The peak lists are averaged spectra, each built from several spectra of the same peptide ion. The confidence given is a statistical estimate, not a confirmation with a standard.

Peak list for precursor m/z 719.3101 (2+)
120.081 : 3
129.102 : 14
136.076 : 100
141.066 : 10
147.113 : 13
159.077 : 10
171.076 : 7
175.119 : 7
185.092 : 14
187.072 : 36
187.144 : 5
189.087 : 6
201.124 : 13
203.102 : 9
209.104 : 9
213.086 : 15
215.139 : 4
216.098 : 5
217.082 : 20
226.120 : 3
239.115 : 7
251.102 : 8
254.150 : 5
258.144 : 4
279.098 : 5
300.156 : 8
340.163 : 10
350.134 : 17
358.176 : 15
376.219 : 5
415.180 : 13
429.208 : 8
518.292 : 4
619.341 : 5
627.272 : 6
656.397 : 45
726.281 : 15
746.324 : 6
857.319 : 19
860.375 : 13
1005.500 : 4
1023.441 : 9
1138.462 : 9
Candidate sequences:
#1 ADIDYNTSEAHTT: near certain, 99%
Molecular formula: C59H88N16O26 | Calculated monoisotopic mass: 1436.6056 Da | Backbone bonds with an ion: 7 of 12 | Protein's organism: Escherichia coli
Peaks accounted for:
120.081 : 3 (unassigned)
129.102 : 14 (unassigned)
136.076 : 100 (Y immonium)
141.066 : 10 (unassigned)
147.113 : 13 (unassigned)
159.077 : 10 (a2)
171.076 : 7 (int(TS-H2O))
175.119 : 7 (unassigned)
185.092 : 14 (unassigned)
187.072 : 36 (b2)
187.144 : 5 (unassigned)
189.087 : 6 (int(TS))
201.124 : 13 (unassigned)
203.102 : 9 (y2-H2O)
209.104 : 9 (int(AH))
213.086 : 15 (unassigned)
215.139 : 4 (unassigned)
216.098 : 5 (int(NT))
217.082 : 20 (int(SE))
226.120 : 3 (unassigned)
239.115 : 7 (int(HT))
251.102 : 8 (int(DY-CO))
254.150 : 5 (unassigned)
258.144 : 4 (unassigned)
279.098 : 5 (int(DY))
300.156 : 8 (b3)
340.163 : 10 (y3-H2O)
350.134 : 17 (unassigned)
358.176 : 15 (y3)
376.219 : 5 (unassigned)
415.180 : 13 (b4)
429.208 : 8 (y4)
518.292 : 4 (unassigned)
619.341 : 5 (unassigned)
627.272 : 6 (y6-H2O)
656.397 : 45 (unassigned)
726.281 : 15 (unassigned)
746.324 : 6 (y7)
857.319 : 19 (unassigned)
860.375 : 13 (y8)
1005.500 : 4 (unassigned)
1023.441 : 9 (y9)
1138.462 : 9 (y10)

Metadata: Source organism: Escherichia coli. Which fragmentation method? HCD.